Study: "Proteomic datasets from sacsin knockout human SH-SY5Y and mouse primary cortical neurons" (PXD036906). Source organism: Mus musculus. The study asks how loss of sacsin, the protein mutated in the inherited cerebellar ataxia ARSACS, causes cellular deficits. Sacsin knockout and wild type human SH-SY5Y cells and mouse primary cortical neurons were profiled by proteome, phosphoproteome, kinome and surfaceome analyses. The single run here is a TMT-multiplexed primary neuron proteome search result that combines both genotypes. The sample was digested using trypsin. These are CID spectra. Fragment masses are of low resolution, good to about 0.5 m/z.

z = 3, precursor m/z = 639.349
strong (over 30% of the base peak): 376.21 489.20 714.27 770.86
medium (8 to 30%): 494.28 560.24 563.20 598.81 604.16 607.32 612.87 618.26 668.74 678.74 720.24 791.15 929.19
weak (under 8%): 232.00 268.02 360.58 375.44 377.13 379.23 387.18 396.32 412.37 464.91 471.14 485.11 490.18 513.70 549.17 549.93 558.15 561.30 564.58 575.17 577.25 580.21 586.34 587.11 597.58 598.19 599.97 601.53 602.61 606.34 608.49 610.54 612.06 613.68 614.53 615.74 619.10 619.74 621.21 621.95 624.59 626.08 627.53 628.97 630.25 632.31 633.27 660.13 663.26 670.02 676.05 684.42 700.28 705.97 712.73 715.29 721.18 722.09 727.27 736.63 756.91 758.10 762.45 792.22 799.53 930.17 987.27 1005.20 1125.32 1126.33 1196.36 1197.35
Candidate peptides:
  (tmt)-EAQAQGDPVAC(cam)AIK(tmt) | secure, 99%
Modifications: a TMT 6/10/11-plex tag on the N-terminus, carbamidomethylation on C11 and a TMT 6/10/11-plex tag on K14 | Molecular formula: C76[13C]8H140N20[15N]2O26S
Marked peaks: y4++ at 360.58, y1 at 376.21, y1 iso1 at 377.13, y2 at 489.20, y2 iso1 at 490.18, y7++ at 494.28, b8++ at 513.70, y3 at 560.24, y3 iso1 at 561.30, b9++ at 563.20, b10++ at 598.81, b4-NH3 at 612.06, b4 at 628.97, parent-H2O+++ at 633.27, b11++ at 678.74, b12++ at 714.27, y4 at 720.24, y4 iso1 at 721.18, b13++ at 770.86, y5 at 791.15, y5 iso1 at 792.22, b7 at 929.19, b7 iso1 at 930.17, y7 at 987.27, b9 at 1125.32, b9 iso1 at 1126.33, b10 at 1196.36, b10 iso1 at 1197.35